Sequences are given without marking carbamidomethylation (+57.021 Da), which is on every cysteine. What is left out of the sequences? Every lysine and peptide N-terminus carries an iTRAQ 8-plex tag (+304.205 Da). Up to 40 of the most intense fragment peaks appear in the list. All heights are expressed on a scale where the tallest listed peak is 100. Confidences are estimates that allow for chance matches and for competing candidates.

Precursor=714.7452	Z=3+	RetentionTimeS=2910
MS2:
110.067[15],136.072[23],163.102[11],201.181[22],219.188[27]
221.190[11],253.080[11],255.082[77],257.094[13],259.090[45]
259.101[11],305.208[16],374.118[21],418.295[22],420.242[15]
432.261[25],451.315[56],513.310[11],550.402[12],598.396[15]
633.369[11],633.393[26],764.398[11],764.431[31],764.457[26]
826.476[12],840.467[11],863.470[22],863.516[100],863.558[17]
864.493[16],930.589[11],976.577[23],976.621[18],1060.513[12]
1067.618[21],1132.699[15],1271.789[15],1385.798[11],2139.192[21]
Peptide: ISGAMVLVGFPSEVK (confidence 0.99)
Modified residues: only the fixed ones; Molecular formula: C84[13C]14H164N22[15N]2O26S; Matched intensity: 34%; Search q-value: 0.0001; Protein: Enoyl reductase (ER) domain-containing protein (Ahy_B03g063325, A0A444ZWU7); Residues: 341-355; Species: Arachis hypogaea; Precursor neutral mass: 2141.214 Da
Peaks accounted for: y1 at 451.315, y5 at 863.516, y5++ at 432.261, y7 at 1067.618, b1 at 418.295, b4 at 633.393, b5 at 764.431, b7 at 976.577

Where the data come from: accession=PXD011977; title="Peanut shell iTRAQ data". Derived from Arachis hypogaea. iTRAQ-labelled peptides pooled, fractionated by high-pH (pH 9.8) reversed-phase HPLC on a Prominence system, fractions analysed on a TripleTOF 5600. Sample details: run type: fraction series; material: shell; extract: high-pH reversed-phase peptide fraction; itraq channels: mixed treatment conditions. Protease for the digest: trypsin. Spectrometer: TripleTOF 5600.